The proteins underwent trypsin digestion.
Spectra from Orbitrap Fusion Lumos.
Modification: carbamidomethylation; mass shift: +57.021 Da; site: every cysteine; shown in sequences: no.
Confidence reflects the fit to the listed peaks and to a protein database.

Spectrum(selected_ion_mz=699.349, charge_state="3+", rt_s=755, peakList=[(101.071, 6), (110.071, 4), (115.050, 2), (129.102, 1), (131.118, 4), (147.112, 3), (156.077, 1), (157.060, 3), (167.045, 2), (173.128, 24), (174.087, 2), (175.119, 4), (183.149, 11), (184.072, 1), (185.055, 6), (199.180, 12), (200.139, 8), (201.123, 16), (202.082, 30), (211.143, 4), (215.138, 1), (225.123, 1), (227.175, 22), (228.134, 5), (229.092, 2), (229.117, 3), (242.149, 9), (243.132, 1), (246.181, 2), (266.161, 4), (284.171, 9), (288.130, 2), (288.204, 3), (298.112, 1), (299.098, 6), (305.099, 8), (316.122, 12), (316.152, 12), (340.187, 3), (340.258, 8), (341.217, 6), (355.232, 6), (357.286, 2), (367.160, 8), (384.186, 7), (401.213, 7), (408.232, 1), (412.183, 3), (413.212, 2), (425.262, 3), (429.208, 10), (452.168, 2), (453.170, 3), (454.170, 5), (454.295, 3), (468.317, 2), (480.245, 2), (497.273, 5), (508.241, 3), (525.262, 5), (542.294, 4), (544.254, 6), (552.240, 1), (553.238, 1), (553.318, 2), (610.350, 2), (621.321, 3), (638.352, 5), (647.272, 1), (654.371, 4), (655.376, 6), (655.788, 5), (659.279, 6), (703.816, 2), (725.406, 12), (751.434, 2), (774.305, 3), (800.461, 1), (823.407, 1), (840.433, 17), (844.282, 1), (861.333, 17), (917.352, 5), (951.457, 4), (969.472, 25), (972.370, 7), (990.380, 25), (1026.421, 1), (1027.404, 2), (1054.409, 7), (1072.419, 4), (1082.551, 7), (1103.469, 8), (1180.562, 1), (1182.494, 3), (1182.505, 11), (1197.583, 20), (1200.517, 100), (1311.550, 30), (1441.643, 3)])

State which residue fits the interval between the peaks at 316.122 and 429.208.
A residue mass of 113.084, that of leucine or isoleucine (L/I), matches the observed gap of 113.086.

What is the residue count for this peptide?
Length: 18 residues.

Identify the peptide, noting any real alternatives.
SNNILLLQPIESDDMEHK
Confidence in the match: 0.99

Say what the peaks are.
y1 = 147.112 | y2 = 284.171 | y3 = 413.212 | y4 = 544.254 | y5 = 659.279 | y6 = 774.305 | y7 = 861.333 | y8 = 990.380 | y9 = 1103.469 | y9^2 = 552.240 | y10 = 1200.517 | b2 = 202.082 | b3 = 316.122 | b4 = 429.208 | b5 = 542.294 | b6 = 655.376 | y1-18 = 129.102 | y2-18 = 266.161 | y8-18 = 972.370 | y10-18 = 1182.505 | y11-17 = 1311.550 | y11-18^2 = 655.788 | b2-18 = 184.072 | b2-17 = 185.055 | b3-18 = 298.112 | b3-17 = 299.098 | b4-17 = 412.183 | b5-17 = 525.262 | b6-17 = 638.352 | b7-17 = 751.434 | a2 = 174.087 | a3 = 288.130 | a4 = 401.213 | internal-PI-28 = 183.149 | internal-IL-28 = 199.180 | internal-NI-28 = 200.139 | internal-PI = 211.143 | internal-IE-28 = 215.138 | internal-IE-18 = 225.123 | internal-IL = 227.175 | internal-NI = 228.134 | internal-NN = 229.092 | internal-LQ = 242.149 | internal-IE = 243.132 | internal-PIE = 340.187 | internal-ILL = 340.258 | internal-NIL = 341.217 | internal-LLQ = 355.232 | internal-LLLQ = 468.317 | immonium Q = 101.071 | immonium H = 110.071

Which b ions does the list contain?
b2, b3, b4, b5 and b6.

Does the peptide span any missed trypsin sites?
The peptide contains none.

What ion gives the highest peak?
The ion observed at m/z 1200.517 is y10. It represents the last 10 residues (PIESDDMEHK), charge 1+.